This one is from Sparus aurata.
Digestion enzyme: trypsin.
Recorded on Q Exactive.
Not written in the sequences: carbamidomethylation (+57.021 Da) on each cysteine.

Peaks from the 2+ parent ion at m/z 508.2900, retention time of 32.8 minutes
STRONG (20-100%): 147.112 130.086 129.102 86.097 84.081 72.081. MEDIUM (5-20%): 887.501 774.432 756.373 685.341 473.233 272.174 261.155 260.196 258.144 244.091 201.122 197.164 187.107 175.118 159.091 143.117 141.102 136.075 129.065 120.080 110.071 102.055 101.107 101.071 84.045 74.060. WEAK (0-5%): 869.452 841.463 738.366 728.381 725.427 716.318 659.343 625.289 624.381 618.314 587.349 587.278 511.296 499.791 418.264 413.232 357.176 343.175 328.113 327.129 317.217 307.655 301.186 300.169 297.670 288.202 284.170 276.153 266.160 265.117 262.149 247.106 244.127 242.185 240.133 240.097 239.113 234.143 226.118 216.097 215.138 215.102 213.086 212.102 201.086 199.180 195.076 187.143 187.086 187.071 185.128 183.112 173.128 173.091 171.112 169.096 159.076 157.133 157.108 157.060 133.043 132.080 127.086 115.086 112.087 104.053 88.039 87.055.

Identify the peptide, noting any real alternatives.
RSPICAALK, probability 0.95

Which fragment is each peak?
ion	m/z
y1 +K	147.11
y2 +L	260.20
b5^2	307.66
b6 +A	685.34
b6^2	343.18
b7 +A	756.37
b8 +L	869.45
y1-18	129.10
y1-17	130.09
y2-18	242.19
y8-18	841.46
b7-18	738.37
a7	728.38
imm K-17	84.08
imm L/I	86.10
imm K	101.11
imm R-17	112.09
imm C(cam)	133.04